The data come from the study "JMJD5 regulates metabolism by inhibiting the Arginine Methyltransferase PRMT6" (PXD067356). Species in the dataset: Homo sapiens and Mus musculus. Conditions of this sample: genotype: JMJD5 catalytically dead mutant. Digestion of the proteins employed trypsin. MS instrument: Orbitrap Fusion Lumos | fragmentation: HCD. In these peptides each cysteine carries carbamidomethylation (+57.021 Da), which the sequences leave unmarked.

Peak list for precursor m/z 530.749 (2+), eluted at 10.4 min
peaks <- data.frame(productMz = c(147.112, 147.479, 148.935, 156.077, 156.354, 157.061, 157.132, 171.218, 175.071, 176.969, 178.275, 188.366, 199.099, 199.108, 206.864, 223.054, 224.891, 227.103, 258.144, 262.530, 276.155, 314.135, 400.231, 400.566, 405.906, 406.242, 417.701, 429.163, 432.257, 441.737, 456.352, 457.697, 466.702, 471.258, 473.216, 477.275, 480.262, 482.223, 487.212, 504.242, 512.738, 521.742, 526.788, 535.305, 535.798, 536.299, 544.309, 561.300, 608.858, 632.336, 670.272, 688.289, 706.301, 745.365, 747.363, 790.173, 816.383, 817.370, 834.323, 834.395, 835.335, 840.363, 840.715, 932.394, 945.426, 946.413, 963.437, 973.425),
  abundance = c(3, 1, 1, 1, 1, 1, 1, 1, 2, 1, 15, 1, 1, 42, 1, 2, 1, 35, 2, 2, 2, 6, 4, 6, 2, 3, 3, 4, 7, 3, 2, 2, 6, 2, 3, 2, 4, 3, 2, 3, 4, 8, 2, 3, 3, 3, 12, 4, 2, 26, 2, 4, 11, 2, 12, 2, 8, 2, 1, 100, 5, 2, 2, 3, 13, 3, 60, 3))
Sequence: PESDAEREK, firm, 99%
Mods: none
Calculated mass: 1059.4833 Da
Backbone bonds with an ion: 8 of 8
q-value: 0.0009
From protein: Pre-mRNA-processing factor 40 homolog A (PRPF40A, O75400)
Species: Homo sapiens
Measured neutral mass: 1059.483 Da
Residues whose order the peaks leave open: none
Fragment matches: y1 147.112, a2 199.108, b2 227.103, y2-H2O 258.144, y2 276.155, b3 314.135, y7++ 417.701, b4 429.163, y3 432.257, b8++ 457.697, y8-H2O++ 473.216, y8++ 482.223, prec-H2O++ 521.742, y4 561.300, y5 632.336, y6 747.363, y7-H2O 816.383, y7-NH3 817.370, y7 834.395, y8-H2O 945.426, y8-NH3 946.413, y8 963.437